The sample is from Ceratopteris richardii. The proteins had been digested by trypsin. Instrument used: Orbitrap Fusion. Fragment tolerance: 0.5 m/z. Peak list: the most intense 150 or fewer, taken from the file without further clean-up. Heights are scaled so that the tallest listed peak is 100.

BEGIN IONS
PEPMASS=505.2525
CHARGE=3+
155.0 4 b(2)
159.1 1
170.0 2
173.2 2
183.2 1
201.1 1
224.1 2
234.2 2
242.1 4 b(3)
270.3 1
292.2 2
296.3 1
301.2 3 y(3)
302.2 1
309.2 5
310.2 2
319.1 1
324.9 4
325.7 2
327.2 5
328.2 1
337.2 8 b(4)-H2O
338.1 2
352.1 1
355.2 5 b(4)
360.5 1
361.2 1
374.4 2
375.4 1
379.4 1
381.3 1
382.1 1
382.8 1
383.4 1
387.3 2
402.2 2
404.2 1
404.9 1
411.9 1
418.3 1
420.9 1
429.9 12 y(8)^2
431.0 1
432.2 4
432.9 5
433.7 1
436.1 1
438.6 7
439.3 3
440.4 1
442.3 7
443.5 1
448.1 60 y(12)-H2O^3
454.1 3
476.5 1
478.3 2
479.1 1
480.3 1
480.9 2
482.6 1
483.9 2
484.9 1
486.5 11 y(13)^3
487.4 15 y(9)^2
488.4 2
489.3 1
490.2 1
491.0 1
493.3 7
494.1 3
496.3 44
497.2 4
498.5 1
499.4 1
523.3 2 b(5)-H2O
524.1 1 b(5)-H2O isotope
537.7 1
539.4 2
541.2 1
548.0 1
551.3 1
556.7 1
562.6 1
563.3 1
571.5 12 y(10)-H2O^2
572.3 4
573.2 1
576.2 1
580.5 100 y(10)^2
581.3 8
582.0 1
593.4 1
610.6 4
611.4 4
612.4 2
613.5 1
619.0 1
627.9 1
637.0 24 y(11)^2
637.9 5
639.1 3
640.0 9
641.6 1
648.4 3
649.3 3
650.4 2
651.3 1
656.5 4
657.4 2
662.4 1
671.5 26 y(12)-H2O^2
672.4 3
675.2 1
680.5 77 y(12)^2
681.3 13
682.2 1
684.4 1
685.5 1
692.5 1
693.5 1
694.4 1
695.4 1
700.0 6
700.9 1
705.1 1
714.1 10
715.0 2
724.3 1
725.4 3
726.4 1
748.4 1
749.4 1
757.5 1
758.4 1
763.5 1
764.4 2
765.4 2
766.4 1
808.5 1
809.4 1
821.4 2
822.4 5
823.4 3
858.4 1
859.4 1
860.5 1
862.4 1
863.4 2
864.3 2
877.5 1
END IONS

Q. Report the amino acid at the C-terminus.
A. Lysine, written K.

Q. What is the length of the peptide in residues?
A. Residue count: 14.

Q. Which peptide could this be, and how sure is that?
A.
1) GPSIWDTFAHTPGK | 0.99

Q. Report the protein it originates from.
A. Beta-glucosidase (KP509_11G082200, A0A8T2TRM4), residues 57 to 70.

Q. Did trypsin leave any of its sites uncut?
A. Zero missed sites.

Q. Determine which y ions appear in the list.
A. y3, y8, y9, y10, y11, y12 and y13.